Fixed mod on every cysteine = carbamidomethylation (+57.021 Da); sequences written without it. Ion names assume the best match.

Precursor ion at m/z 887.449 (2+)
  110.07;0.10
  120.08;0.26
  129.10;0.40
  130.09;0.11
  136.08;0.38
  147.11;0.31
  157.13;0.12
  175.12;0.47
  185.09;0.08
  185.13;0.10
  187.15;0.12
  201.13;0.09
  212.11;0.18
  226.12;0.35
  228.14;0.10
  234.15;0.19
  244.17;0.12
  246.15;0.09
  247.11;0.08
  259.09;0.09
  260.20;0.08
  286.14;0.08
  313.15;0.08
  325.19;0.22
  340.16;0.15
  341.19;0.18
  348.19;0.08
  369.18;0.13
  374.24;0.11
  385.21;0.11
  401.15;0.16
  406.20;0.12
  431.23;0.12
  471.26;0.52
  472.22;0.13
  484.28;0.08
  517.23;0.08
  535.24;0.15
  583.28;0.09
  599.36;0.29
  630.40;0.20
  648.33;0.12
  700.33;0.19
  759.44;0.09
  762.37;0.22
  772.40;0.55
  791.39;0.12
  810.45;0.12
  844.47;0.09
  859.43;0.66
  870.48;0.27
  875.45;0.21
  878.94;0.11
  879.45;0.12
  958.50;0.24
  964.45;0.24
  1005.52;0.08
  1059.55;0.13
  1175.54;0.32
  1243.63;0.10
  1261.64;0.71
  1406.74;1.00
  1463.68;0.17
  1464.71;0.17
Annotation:
147.11: y1
260.20: y2
374.24: y3
599.36: y5
810.45: y7
472.22: b4
700.33: b6
964.45: b8
1175.54: b10
129.10: y1-H2O
130.09: y1-NH3
340.16: b3-NH3
878.94: p-NH3++
136.08: Y immonium
Match: RAEDIDYTPNPQNLK (99%)
Monoisotopic mass: 1772.8693 Da
Share of listed intensity explained: 23%
Organism: Candida albicans
Residues the ladder does not order: R1-D4, I5-D6, Y7-T8, P9-N10, P11-Q12

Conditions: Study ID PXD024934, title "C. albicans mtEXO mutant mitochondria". Origin (species): Candida albicans. Conditions of this sample: material: isolated mitochondria; extract: FASP trypsin digest. Cleaved with trypsin. Spectra were acquired by HCD fragmentation; the instrument was LTQ Orbitrap Elite.